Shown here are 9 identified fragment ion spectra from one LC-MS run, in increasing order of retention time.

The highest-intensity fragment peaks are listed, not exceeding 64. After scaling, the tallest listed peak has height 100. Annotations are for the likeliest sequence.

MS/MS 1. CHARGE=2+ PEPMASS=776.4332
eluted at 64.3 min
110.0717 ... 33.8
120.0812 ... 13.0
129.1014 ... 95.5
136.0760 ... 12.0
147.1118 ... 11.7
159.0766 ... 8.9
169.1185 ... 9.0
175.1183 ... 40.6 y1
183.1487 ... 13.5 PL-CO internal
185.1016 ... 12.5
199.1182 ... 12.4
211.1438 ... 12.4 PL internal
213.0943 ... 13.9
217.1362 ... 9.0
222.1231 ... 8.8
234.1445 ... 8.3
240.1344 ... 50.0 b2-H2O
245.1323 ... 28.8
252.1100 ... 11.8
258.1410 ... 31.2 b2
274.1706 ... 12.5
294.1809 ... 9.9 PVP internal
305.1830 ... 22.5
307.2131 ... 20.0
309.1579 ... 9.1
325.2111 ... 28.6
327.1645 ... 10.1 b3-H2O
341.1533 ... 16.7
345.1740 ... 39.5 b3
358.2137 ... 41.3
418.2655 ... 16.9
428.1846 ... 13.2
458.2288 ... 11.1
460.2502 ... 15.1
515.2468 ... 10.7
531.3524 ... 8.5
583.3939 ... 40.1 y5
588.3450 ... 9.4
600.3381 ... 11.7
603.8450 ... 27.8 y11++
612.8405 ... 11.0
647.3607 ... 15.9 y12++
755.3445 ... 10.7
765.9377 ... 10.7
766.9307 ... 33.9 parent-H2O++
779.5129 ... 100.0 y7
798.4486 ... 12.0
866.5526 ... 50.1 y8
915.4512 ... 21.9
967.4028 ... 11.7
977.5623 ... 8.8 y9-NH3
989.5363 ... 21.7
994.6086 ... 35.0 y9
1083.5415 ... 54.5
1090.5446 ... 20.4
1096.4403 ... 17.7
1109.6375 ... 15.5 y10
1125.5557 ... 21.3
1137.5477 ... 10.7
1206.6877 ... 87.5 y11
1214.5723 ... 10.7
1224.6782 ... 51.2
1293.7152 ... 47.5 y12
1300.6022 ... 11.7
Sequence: EKSPDQSPVPLVVR at M+1, 99%
Modified residues: none; Monoisotopic mass: 1549.8464 Da; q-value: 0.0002; Organism: Gallus gallus; Neutral mass: 1550.852 Da (M+1 peak)

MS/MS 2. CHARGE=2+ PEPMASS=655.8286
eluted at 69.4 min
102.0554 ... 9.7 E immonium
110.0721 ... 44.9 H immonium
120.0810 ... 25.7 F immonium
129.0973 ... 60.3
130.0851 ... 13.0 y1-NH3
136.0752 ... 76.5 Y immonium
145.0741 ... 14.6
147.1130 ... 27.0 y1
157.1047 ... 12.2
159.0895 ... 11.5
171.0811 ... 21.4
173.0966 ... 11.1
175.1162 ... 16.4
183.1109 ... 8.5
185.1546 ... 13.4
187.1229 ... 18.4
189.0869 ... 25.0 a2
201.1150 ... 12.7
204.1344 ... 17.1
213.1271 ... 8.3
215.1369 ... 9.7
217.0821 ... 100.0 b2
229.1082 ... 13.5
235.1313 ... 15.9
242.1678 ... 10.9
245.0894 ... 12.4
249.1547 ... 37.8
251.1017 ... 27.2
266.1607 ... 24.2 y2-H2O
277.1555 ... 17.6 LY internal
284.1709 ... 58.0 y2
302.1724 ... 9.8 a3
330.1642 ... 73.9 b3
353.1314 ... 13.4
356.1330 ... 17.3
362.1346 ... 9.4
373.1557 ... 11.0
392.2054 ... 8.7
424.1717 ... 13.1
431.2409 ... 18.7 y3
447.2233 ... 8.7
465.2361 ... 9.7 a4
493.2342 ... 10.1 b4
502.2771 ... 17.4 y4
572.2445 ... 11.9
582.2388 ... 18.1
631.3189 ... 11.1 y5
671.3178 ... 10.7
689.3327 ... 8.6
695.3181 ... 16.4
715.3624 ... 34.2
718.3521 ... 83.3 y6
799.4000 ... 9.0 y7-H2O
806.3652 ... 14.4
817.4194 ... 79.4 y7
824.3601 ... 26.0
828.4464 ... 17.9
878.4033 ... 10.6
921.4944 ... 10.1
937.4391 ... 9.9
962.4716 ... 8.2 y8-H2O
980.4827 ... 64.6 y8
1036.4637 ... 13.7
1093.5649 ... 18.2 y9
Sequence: TDLYVSEAFHK at M+1, 99%
Modified residues: none; Monoisotopic mass: 1308.6350 Da; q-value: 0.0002; Neutral mass: 1309.643 Da (M+1 peak)

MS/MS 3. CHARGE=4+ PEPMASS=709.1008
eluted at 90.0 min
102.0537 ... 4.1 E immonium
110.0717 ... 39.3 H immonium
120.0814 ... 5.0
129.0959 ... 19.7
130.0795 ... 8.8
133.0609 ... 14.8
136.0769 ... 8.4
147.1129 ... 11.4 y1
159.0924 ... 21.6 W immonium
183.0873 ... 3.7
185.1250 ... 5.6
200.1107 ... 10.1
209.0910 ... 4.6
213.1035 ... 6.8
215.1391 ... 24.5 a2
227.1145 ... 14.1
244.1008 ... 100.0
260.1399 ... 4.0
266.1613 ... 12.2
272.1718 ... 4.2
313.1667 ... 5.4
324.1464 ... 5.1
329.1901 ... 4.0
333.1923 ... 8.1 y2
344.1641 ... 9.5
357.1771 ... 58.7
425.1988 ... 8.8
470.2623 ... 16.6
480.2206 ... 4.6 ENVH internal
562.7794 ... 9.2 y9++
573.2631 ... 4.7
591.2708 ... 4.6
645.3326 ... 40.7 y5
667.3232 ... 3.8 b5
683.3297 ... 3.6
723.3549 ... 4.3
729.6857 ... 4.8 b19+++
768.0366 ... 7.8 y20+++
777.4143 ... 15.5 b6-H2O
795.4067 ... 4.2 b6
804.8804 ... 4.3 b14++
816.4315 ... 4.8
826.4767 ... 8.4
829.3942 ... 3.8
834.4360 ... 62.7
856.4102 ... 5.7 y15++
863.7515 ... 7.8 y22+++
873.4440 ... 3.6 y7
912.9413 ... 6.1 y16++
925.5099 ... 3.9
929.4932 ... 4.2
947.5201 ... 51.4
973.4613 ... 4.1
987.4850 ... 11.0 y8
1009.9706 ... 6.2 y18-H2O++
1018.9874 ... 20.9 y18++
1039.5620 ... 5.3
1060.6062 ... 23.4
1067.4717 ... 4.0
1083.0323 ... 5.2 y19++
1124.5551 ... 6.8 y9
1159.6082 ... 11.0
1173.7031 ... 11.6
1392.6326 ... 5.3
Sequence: IETWHKPDLGTSENVHNLDPNTWK at M+2, 99%
Modified residues: none; Monoisotopic mass: 2830.3675 Da; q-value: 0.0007; Neutral mass: 2832.374 Da (M+2 peak)

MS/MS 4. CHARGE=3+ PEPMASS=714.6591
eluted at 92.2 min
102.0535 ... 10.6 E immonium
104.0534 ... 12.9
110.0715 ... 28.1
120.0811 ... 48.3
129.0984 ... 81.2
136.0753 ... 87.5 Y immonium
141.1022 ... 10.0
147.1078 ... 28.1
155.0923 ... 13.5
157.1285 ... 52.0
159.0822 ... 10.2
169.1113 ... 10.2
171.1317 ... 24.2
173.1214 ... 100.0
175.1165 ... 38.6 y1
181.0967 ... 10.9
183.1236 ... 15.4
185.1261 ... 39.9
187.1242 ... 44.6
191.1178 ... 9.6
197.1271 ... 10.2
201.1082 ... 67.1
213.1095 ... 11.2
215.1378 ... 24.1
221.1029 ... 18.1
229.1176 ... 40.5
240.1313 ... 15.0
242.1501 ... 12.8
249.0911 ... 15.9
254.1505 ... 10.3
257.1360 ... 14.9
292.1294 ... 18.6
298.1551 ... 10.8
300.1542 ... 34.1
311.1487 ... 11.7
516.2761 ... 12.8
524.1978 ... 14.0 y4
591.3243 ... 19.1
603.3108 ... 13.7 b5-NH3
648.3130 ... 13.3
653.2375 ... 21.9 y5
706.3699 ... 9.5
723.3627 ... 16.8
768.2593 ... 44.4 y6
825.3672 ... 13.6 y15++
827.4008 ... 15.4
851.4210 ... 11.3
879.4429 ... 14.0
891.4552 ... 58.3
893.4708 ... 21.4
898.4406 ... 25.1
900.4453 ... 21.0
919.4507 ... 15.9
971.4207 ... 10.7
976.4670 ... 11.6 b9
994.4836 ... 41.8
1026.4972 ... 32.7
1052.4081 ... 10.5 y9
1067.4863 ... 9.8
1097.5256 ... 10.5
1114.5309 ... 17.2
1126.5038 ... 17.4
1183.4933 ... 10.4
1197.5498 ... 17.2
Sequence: SIYQKPSGDLGNLDEAC[+45.9877]ER at M+1, 90%
Modified residues: methylthio (MMTS) blocking on C17; Monoisotopic mass: 2139.9565 Da; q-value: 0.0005; Organism: Gallus gallus; Neutral mass: 2140.955 Da (M+1 peak)

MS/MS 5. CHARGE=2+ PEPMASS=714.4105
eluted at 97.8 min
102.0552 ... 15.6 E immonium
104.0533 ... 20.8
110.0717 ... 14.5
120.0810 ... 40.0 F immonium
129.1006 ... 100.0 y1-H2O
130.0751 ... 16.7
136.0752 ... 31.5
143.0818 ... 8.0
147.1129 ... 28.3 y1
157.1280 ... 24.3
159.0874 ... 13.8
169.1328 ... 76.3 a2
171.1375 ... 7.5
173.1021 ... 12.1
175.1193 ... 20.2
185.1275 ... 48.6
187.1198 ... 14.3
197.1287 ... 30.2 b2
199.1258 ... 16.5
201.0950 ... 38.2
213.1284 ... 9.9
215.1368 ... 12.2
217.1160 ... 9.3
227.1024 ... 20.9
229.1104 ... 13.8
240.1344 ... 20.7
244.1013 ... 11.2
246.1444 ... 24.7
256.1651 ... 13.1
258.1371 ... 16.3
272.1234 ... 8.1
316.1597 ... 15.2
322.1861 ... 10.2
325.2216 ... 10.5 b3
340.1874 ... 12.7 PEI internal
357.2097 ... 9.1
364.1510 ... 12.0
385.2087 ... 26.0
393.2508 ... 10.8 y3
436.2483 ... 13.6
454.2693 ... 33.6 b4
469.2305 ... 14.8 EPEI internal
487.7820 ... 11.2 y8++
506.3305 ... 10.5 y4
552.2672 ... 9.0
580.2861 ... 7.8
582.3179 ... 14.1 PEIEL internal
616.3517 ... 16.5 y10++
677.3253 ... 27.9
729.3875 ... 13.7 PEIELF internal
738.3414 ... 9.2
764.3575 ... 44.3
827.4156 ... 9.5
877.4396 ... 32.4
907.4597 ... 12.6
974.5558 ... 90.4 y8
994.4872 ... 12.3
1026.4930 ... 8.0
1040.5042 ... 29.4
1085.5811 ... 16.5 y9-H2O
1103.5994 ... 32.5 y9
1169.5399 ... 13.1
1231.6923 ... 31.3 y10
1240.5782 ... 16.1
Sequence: PVKEPEIELFVK, 99%
Modified residues: none; Monoisotopic mass: 1426.8072 Da; Precursor error: -0.5 ppm; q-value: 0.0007; Organism: Gallus gallus; Neutral mass: 1426.806 Da

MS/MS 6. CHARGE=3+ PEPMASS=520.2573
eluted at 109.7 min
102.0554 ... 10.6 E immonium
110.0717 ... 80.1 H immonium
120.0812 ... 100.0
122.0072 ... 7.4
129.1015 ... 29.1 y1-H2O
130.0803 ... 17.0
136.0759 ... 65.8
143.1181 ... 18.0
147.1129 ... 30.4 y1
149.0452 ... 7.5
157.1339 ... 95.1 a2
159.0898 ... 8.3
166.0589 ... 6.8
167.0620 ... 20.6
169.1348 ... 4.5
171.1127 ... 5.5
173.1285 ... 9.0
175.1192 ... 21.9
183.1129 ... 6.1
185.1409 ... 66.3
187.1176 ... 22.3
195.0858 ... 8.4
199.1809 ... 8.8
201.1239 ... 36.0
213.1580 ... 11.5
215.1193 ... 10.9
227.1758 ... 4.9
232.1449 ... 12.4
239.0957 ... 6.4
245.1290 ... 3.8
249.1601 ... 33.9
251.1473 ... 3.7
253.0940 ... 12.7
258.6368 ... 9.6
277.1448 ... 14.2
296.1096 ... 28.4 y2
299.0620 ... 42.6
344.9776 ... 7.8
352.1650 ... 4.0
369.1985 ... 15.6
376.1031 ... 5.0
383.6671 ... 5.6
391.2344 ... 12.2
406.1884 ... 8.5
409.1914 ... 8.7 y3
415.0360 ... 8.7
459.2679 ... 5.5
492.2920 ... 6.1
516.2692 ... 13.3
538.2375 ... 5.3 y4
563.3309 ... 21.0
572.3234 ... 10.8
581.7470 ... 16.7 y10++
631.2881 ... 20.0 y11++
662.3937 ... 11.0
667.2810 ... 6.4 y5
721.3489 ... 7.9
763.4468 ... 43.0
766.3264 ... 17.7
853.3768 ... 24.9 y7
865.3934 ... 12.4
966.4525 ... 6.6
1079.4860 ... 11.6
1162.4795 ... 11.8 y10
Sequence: AIIVDGHSVEELC[+45.9877]K, 99%
Modified residues: methylthio (MMTS) blocking on C13; Monoisotopic mass: 1557.7531 Da; Precursor error: -1.9 ppm; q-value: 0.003; Organism: Gallus gallus; Neutral mass: 1557.750 Da

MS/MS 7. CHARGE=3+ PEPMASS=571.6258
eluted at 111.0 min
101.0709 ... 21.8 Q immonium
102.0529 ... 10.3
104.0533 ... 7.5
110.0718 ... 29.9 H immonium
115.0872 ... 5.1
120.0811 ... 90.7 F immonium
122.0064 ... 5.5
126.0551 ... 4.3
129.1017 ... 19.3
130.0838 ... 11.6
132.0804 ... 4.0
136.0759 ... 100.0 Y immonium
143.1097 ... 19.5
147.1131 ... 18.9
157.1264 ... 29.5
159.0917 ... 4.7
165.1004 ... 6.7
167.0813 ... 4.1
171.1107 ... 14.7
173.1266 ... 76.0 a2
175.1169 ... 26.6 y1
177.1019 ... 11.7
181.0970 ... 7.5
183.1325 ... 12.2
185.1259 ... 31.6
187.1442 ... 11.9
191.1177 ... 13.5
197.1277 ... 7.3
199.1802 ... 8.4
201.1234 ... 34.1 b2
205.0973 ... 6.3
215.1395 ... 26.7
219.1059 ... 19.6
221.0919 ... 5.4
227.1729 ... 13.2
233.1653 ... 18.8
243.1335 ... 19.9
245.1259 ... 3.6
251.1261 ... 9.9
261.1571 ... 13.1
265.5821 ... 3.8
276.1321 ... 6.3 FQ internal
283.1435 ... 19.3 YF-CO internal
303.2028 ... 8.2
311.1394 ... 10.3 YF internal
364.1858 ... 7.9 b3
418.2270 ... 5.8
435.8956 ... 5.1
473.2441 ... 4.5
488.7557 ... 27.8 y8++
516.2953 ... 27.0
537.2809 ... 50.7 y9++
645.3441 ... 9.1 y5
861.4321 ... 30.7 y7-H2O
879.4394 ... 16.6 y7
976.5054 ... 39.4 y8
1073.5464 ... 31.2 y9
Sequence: SIYFQPPSFYVHAR at M+1, 99%
Modified residues: none; Monoisotopic mass: 1710.8518 Da; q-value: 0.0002; Neutral mass: 1711.856 Da (M+1 peak)

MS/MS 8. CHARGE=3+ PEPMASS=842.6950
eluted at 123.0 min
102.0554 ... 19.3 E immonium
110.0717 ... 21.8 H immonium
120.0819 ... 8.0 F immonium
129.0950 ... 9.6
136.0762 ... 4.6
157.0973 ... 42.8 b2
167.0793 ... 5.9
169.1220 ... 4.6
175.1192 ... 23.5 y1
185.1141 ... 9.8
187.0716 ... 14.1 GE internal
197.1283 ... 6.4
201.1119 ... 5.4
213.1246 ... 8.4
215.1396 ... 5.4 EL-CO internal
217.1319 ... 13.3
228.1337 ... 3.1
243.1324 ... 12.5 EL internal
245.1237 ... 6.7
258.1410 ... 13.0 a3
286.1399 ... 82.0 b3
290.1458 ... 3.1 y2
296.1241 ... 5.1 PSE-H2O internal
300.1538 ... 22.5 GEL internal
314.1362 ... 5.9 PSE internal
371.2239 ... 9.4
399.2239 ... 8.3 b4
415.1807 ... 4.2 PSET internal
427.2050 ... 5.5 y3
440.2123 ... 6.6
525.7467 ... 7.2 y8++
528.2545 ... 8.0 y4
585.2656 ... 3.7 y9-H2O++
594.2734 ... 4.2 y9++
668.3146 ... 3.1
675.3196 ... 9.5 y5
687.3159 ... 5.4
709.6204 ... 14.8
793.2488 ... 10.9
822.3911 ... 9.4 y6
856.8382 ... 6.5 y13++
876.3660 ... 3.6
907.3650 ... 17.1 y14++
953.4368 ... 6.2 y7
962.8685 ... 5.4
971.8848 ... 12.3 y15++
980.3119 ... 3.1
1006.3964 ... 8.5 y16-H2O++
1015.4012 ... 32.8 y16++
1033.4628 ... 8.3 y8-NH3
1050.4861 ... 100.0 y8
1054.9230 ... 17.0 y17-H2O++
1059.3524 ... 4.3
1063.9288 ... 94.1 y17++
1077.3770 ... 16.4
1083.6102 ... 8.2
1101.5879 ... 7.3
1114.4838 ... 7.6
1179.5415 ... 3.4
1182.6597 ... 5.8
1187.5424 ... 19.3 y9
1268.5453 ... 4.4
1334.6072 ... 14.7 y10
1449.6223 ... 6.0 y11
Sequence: VGELPSETC[+45.9877]NDFHPMFFTHDR at M+1, 99%
Modified residues: methylthio (MMTS) blocking on C9; Monoisotopic mass: 2524.0610 Da; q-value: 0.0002; Neutral mass: 2525.063 Da (M+1 peak)

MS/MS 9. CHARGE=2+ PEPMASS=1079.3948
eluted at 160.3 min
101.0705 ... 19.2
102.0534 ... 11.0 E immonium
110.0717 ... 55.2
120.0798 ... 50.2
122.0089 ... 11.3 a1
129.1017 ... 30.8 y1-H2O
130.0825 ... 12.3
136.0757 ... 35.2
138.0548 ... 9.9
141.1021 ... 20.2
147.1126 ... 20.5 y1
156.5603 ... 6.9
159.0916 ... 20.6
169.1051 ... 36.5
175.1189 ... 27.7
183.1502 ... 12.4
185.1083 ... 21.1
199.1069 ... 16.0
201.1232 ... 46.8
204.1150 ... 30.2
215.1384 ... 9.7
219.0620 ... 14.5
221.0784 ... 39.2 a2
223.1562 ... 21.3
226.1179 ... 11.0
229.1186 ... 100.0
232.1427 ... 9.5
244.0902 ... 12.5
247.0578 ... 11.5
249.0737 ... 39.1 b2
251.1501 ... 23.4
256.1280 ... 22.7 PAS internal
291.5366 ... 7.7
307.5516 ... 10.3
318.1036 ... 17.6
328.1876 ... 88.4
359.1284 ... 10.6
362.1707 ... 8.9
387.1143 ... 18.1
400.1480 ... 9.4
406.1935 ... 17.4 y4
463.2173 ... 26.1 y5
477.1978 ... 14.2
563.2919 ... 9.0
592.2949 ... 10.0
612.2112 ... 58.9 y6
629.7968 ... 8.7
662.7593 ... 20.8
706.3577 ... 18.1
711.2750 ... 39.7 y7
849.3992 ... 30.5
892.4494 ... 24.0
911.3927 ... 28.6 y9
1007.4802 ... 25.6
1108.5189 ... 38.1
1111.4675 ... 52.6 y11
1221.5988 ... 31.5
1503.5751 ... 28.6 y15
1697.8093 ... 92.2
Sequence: C[+45.9877]VC[+45.9877]PASC[+45.9877]SGVAESIVC[+45.9877]GSDGK at M+2, 90%
Modified residues: methylthio (MMTS) blocking on C1, methylthio (MMTS) blocking on C3, methylthio (MMTS) blocking on C7 and methylthio (MMTS) blocking on C16; Monoisotopic mass: 2154.7715 Da; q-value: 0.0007; Organism: Gallus gallus; Neutral mass: 2156.775 Da (M+2 peak)

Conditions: Sample origin: Gallus gallus. Spleen homogenized in SDS buffer, FASP digestion with trypsin/LysC after TCEP reduction and MMTS alkylation; nanoAcquity UPLC RP-18 160 min gradient, Q Exactive, data-dependent top-12 MS/MS, label-free quantification. Recorded for this sample: strain: specific-pathogen-free White Leghorn; material: spleen; time: 4 days post-infection. The sample was digested using trypsin. The instrument in this experiment was Q Exactive.